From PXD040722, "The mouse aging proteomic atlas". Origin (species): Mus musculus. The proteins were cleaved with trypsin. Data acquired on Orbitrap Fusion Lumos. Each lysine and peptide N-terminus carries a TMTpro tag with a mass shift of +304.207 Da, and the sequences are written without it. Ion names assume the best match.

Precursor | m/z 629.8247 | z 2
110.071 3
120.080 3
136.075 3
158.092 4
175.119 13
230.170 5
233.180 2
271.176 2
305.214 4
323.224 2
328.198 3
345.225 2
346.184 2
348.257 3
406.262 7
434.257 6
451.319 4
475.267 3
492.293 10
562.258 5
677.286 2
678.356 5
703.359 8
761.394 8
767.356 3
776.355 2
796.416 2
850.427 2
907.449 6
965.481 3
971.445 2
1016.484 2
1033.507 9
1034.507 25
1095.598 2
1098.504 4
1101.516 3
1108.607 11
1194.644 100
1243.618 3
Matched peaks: y(1)+ = 175.12 | y(4)+ = 492.29 | y(7)-CH4SO+ = 761.39 | b(4)-CH4SO+ = 703.36 | a(1)+ = 406.26 | b(1)+ = 434.26 | b(6)-CH4SO+ = 907.45 | y(6)+ = 678.36 | cleaved tag = 305.21 | y(1)-NH3+ = 158.09 | imm(F) = 120.08 | b(4)+ = 767.36 | y(4)-NH3+ = 475.27 | y(3)-NH3+ = 328.20 | y(3)+ = 345.23 | b(5)-CH4SO+ = 850.43 | b(6)+ = 971.45 | y(2)-NH3+ = 271.18
Matches:
* EM(ox)GEFGLR - 99%
Modifications: oxidation on M2
Molecular formula: C48[13C]7H88N12[15N]2O17S
Intensity explained: 31%
Bonds covered: 6 of 7
Taxon: Mus musculus
Observed mass: 1257.635 Da
Order not shown by the fragments: G3-E4